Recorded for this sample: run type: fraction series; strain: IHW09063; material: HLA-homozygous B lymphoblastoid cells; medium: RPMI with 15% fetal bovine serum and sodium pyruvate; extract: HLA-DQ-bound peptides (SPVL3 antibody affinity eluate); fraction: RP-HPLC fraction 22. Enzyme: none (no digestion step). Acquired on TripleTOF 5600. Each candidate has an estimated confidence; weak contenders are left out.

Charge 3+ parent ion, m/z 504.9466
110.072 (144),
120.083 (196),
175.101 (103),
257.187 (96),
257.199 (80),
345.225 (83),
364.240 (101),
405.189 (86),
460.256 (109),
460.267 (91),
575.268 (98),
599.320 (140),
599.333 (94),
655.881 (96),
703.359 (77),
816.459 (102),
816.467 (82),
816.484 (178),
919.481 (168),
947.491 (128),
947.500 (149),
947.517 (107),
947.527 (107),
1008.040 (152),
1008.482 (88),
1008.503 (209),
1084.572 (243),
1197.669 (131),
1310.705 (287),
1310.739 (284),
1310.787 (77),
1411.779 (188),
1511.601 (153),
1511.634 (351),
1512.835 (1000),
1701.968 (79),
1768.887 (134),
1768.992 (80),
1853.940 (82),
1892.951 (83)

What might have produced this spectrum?
TTLLHMLKDDRLG
Estimated confidence: secure, 99%
Other possibilities: n/a

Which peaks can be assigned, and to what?
110.072 (immonium H) | 175.101 (a2) | 345.225 (y3) | 364.240 (int LLH) | 460.256 (y4) | 575.268 (y5) | 599.320 (y10(2+)) | 655.881 (y11(2+)) | 703.359 (y6) | 816.459 (y7) | 947.500 (y8) | 1084.572 (y9) | 1197.669 (y10) | 1310.739 (y11) | 1411.779 (y12) | 1512.835 (prec)

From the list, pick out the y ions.
y3, y4, y5, y6, y7, y8, y9, y10, y11 and y12.

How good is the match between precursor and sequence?
Against the calculated m/z of 504.9449, the error is +3.3 ppm.

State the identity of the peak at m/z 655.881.
Ion y11(2+) is the peak at m/z 655.881: the last 11 residues (LLHMLKDDRLG), charge 2+.